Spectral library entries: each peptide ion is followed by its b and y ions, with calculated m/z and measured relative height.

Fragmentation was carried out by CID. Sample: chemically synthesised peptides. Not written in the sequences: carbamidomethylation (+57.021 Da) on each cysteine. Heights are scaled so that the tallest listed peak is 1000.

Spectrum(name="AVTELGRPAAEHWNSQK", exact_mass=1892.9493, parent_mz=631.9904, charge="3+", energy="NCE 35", peak_list=[(272.160, 10, "b3"), (400.196, 50, "y6(2+)"), (401.203, 20, "b4"), (464.717, 10, "y7(2+)"), (476.246, 20, "y4"), (500.236, 10, "y8(2+)"), (514.287, 20, "b5"), (548.293, 20, "b11(2+)"), (571.309, 10, "b6"), (584.281, 30, "y10(2+)"), (616.823, 70, "b12(2+)"), (662.326, 70, "y5"), (690.842, 340, "y12(2+)"), (709.862, 20, "b13(2+)"), (727.410, 20, "b7"), (747.384, 250, "y13(2+)"), (766.884, 30, "b14(2+)"), (799.385, 30, "y6"), (810.400, 10, "b15(2+)"), (811.905, 210, "y14(2+)"), (862.429, 1000, "y15(2+)"), (874.429, 90, "b16(2+)"), (1095.579, 20, "b11")])

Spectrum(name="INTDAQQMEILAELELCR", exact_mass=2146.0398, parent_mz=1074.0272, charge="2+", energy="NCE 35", peak_list=[(335.150, 60, "y2"), (444.209, 20, "b4"), (448.234, 190, "y3"), (515.246, 20, "b5"), (558.808, 20, "y9(2+)"), (577.276, 360, "y4"), (643.305, 60, "b6"), (690.360, 480, "y5"), (771.363, 80, "b7"), (816.908, 20, "y13(2+)"), (819.403, 660, "y6"), (852.426, 10, "y14(2+)"), (890.440, 1000, "y7"), (902.404, 90, "b8"), (960.464, 80, "y16(2+)"), (1003.524, 930, "y8"), (1017.485, 30, "y17(2+)"), (1031.446, 170, "b9"), (1116.608, 430, "y9"), (1144.530, 240, "b10"), (1245.651, 480, "y10"), (1257.614, 220, "b11"), (1328.651, 160, "b12"), (1376.691, 430, "y11"), (1457.694, 130, "b13"), (1504.750, 290, "y12"), (1570.778, 120, "b14"), (1632.808, 160, "y13"), (1699.821, 80, "b15"), (1703.845, 80, "y14"), (1812.905, 40, "b16"), (1818.872, 40, "y15"), (1919.920, 10, "y16"), (1972.935, 30, "b17")])

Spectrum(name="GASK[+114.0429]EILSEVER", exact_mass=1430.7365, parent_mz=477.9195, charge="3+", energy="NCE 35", peak_list=[(175.119, 40, "y1"), (202.119, 10, "y3(2+)"), (216.098, 20, "b3"), (266.640, 20, "y4(2+)"), (304.162, 170, "y2"), (310.156, 430, "y5(2+)"), (350.685, 90, "b6(2+)"), (366.698, 260, "y6(2+)"), (403.230, 470, "y3"), (407.227, 440, "b7(2+)"), (423.240, 100, "y7(2+)"), (450.743, 150, "b8(2+)"), (458.236, 80, "b4"), (515.264, 180, "b9(2+)"), (532.273, 290, "y4"), (564.798, 80, "b10(2+)"), (587.278, 80, "b5"), (608.830, 80, "y9(2+)"), (619.305, 1000, "y5"), (629.320, 50, "b11(2+)"), (652.346, 800, "y10(2+)"), (700.362, 230, "b6"), (732.389, 110, "y6"), (813.446, 150, "b7"), (900.479, 10, "b8"), (1029.521, 10, "b9")])

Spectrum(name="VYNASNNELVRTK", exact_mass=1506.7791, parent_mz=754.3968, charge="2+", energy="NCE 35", peak_list=[(248.160, 30, "y2"), (263.139, 50, "b2"), (373.232, 20, "y6(2+)"), (377.182, 180, "b3"), (404.262, 370, "y3"), (448.219, 70, "b4"), (487.275, 10, "y8(2+)"), (503.330, 190, "y4"), (530.791, 90, "y9(2+)"), (535.251, 30, "b5"), (566.309, 150, "y10(2+)"), (616.414, 290, "y5"), (623.331, 1000, "y11(2+)"), (630.820, 40, "b11(2+)"), (649.294, 30, "b6"), (681.344, 50, "b12(2+)"), (704.863, 560, "y12(2+)"), (745.457, 320, "y6"), (859.500, 200, "y7"), (892.380, 70, "b8"), (973.543, 270, "y8"), (1005.464, 50, "b9"), (1060.575, 620, "y9"), (1104.532, 70, "b10"), (1131.612, 300, "y10"), (1245.655, 270, "y11"), (1260.633, 140, "b11"), (1361.681, 80, "b12")])

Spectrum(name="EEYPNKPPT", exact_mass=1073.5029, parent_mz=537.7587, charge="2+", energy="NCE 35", peak_list=[(217.118, 250, "y2"), (221.637, 10, "y4(2+)"), (259.092, 80, "b2"), (314.171, 260, "y3"), (327.184, 1000, "y6(2+)"), (381.177, 20, "b6(2+)"), (408.716, 380, "y7(2+)"), (422.156, 140, "b3"), (429.703, 80, "b7(2+)"), (442.266, 120, "y4"), (473.237, 30, "y8(2+)"), (478.230, 250, "b8(2+)"), (519.209, 320, "b4"), (556.309, 80, "y5"), (653.362, 620, "y6"), (761.346, 50, "b6"), (816.425, 90, "y7"), (858.399, 290, "b7"), (955.452, 10, "b8")])

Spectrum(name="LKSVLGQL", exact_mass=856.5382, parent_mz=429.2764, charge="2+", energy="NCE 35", peak_list=[(132.102, 110, "y1"), (242.186, 490, "b2"), (260.160, 90, "y2"), (299.700, 170, "b6(2+)"), (317.182, 580, "y3"), (329.218, 40, "b3"), (363.729, 170, "b7(2+)"), (372.734, 30, "y7(2+)"), (529.334, 30, "y5"), (541.371, 1000, "b5"), (598.392, 90, "b6"), (616.366, 690, "y6"), (726.451, 490, "b7"), (744.461, 90, "y7")])

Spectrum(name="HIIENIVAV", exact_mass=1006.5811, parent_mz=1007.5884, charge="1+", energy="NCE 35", peak_list=[(364.234, 20, "b3"), (493.277, 60, "b4"), (607.320, 150, "b5"), (720.404, 750, "b6"), (757.445, 20, "y7"), (819.472, 950, "b7"), (890.509, 1000, "b8")])